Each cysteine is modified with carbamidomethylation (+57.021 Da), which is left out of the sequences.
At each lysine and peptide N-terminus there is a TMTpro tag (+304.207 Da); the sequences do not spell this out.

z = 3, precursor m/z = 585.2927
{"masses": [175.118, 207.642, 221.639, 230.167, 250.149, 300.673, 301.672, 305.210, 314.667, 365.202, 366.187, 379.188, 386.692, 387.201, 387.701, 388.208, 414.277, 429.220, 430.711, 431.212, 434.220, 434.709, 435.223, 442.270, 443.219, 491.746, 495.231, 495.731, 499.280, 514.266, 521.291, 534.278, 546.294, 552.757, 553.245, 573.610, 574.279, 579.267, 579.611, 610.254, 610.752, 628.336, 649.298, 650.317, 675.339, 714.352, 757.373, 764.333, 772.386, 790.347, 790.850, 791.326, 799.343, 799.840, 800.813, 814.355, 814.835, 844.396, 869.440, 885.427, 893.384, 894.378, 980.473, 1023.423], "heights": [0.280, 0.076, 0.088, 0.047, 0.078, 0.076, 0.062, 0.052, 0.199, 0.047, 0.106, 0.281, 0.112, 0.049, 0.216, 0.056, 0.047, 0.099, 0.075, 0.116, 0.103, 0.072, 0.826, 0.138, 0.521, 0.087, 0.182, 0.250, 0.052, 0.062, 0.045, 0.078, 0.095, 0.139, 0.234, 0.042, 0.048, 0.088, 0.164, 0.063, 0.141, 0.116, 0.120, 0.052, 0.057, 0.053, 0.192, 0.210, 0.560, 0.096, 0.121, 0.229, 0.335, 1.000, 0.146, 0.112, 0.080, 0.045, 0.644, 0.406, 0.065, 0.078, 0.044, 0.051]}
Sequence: HGEEQPPETAAQR
Confidence: confident
Other contenders: none
Calculated monoisotopic mass: 1752.8716 Da | Bonds covered: 9 of 12 | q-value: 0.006
Fragment assignments:
y1	175.118
b1^2	221.639
b2^2	250.149
tag ion	305.210
b3^2	314.667
b4^2	379.188
y7^2	386.692
a1	414.277
b5-H2O^2	434.220
b5-NH3^2	434.709
y8^2	435.223
b1	442.270
b5^2	443.219
b6^2	491.746
y5	546.294
precursor-NH3^3	579.611
b3	628.336
y6	675.339
b4	757.373
y7	772.386
y8	869.440
b5	885.427
y9-NH3	980.473

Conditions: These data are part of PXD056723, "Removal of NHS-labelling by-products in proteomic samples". Organisms in this study: Homo sapiens and Bos taurus. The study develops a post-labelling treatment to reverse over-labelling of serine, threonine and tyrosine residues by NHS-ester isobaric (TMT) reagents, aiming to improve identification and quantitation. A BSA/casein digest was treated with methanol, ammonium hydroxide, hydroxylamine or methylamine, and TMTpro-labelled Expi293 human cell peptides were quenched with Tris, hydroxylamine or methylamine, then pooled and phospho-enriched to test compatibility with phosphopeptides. The sample: strain: Expi293; material: cell line tryptic peptides; treatment: Tris quench. Digestion protease: trypsin. Instrument = Orbitrap Ascend; fragmentation = HCD.